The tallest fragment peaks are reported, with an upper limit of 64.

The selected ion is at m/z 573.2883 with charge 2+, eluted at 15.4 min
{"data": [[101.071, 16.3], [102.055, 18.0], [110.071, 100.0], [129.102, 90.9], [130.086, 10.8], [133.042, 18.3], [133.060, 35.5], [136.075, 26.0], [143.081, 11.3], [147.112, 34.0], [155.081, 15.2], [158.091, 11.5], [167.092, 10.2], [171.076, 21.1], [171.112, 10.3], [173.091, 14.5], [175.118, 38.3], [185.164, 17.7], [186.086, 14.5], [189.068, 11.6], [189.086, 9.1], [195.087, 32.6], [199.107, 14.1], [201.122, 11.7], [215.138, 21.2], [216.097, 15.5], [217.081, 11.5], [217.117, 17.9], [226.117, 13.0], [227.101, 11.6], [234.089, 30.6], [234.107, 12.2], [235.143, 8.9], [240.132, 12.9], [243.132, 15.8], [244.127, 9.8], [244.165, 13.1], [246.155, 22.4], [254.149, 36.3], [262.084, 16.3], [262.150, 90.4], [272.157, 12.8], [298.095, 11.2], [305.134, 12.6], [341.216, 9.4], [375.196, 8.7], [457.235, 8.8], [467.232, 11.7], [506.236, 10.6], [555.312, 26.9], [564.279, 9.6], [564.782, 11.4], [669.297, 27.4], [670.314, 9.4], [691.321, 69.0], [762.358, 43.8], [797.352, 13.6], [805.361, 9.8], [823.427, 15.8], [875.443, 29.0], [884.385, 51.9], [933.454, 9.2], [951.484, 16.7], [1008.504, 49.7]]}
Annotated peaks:
ion	m/z
y1 +R	175.12
y2 +S	262.15
y7	823.43
y8 +Q	951.48
y9 +G	1008.50
b2 +HG	195.09
y1-NH3	158.09
b3-H2O	305.13
a2	167.09
precursor-H2O++	564.28
imm(Q)	101.07
imm(H)	110.07
precursor-H2O++ iso1	564.78
Sequences that fit:
- HGQTFVVDSR (confidence 99%)
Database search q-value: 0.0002
Protein: Hephaestin-like protein isoform X1 (LOC116308768, A0A6P8J5W3)
Position in protein: 318-327
Specificity: one end was not made by the enzyme

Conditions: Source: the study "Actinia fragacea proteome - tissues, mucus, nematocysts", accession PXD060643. Species: Actinia fragacea. Protease for the digest: trypsin. Recorded on Q Exactive HF.